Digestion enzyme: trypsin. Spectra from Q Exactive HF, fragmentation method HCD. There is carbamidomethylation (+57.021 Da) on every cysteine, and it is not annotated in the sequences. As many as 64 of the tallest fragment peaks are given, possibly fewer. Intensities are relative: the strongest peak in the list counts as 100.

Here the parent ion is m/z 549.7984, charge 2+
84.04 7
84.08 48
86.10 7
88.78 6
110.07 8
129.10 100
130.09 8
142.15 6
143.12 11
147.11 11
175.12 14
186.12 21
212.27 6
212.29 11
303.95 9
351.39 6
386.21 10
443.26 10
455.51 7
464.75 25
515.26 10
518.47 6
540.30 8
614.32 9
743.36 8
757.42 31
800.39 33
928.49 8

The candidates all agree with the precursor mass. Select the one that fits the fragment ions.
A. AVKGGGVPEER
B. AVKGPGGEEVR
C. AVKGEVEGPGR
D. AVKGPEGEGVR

The peptide is AVKGEVEGPGR (C). Tally of matched b and y ions: 5 for A, 5 for B, 8 for C and 5 for D.

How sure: 0.99
Assigned peaks:
ion	m/z
immonium K-17	84.08
y8	800.39
y9(2+)	464.75
y1	175.12
a2	143.12
y4	386.21
y5	515.26
y6	614.32
y7	743.36
y9	928.49
immonium E-18	84.04